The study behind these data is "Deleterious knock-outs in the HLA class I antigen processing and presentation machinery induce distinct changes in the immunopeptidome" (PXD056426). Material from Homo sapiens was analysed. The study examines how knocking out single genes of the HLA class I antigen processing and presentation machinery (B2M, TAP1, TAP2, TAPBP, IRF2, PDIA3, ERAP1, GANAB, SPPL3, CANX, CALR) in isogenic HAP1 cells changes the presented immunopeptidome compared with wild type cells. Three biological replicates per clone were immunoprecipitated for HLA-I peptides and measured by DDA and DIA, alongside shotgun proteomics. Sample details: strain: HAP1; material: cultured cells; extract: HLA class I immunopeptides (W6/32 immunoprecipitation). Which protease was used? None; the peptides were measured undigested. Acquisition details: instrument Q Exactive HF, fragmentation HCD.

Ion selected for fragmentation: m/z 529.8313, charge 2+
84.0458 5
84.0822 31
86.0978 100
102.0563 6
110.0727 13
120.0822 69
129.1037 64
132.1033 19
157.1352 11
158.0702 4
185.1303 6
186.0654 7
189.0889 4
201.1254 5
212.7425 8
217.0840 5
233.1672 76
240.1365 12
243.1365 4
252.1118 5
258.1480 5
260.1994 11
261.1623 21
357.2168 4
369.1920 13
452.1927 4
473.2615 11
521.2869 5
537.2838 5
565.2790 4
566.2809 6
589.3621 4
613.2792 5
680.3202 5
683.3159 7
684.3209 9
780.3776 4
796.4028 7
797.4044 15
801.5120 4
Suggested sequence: KEIVTLDKL (toss-up, 50%) / KEVISLEKL (long shot, 25%)
Another sequence also explains some of the peaks.
Annotation for the leading candidate: 84.05 -> imm. E-H2O, 84.08 -> imm. K-NH3, 86.10 -> imm. L/I, 102.06 -> imm. E, 132.10 -> y(1), 240.14 -> b(2)-H2O, 258.15 -> b(2), 260.20 -> y(2), 357.22 -> y(3)-H2O, 589.36 -> y(5), 801.51 -> y(7)